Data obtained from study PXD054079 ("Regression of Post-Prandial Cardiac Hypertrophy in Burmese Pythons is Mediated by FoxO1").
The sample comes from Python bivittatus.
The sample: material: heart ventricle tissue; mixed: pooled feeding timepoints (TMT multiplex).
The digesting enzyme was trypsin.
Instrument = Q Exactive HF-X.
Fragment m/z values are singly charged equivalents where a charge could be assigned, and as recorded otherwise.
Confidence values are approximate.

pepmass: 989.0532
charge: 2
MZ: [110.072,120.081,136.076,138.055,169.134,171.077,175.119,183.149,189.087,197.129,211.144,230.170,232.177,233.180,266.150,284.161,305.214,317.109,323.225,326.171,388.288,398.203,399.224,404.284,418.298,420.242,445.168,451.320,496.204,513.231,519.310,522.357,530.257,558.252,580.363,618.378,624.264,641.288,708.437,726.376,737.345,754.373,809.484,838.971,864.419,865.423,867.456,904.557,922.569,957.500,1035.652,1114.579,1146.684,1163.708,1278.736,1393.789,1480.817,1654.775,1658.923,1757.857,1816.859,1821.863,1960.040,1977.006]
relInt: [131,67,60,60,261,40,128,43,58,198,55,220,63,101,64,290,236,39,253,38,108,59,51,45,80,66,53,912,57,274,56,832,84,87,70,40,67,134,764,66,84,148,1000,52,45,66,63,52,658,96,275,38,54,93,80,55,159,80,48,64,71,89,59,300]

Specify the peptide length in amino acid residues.
Peptide length = 15 residues.

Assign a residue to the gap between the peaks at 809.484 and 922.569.
The difference is 113.085, which corresponds to leucine or isoleucine (L/I), residue mass 113.084.

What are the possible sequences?
TSLPVSNDQLLTWAK(+304.21)
Assignment confidence: very high, 99%
Alternative assignments: -

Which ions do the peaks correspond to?
169.13 = internal PV-CO, 171.08 = b2-H2O+, 183.15 = internal LP-CO, 189.09 = b2+, 197.13 = internal PV, 211.14 = internal LP, 284.16 = b3-H2O+, 305.21 = intact tag, 317.11 = internal SND, 398.20 = internal PVSN, 399.22 = b4+, 445.17 = internal SNDQ, 451.32 = y1+, 513.23 = internal PVSND, 522.36 = y2+, 641.29 = internal PVSNDQ, 708.44 = y3+, 809.48 = y4+, 904.56 = y5-H2O+, 922.57 = y5+, 1035.65 = y6+, 1146.68 = y7-NH3+, 1163.71 = y7+, 1278.74 = y8+

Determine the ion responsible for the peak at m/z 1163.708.
For m/z 1163.708, the assignment is y7+: the last 7 residues (QLLTWAK), charge 1+.

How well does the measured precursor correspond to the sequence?
The calculated value is m/z 989.0524, and the resulting error is +0.8 ppm.